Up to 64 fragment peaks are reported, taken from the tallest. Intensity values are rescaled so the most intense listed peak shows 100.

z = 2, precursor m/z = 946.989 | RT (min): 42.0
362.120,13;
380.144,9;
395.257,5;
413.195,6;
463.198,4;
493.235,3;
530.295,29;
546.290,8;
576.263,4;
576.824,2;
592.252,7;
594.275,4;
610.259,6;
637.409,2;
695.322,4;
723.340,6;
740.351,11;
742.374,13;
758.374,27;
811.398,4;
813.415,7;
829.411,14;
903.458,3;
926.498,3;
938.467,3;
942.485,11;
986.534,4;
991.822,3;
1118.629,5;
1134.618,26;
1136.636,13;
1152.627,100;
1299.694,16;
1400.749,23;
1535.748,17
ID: YSEITFPILAP(ox)DPATNK - 40% or YSEITFPILAPDP(ox)ATNK - 30%
The site of the modification is ambiguous.
Neutral mass: 1891.963 Da
Annotation (first sequence):
- y11, 1152.63
- y5, 530.30
- y7, 758.37
- y11-18, 1134.62
- y13, 1400.75
- y12, 1299.69
- y8, 829.41
- y9, 942.49
- y7-18, 740.35
- b3, 380.14
- y15-17(2+), 813.42
- b6-18, 723.34
- b5, 594.28
- b5-18, 576.26
- y8-18, 811.40
- b4, 493.24
- prec-17(2+), 938.47
- y11(2+), 576.82

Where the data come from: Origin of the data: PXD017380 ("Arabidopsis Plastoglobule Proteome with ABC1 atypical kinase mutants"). The sample analysed here came from Arabidopsis thaliana. The sample: strain: Col-0; time: 2.5 weeks growth; medium: soil, 16 hour photoperiod. Proteins were proteolysed with trypsin. Instrument for these spectra: Q Exactive.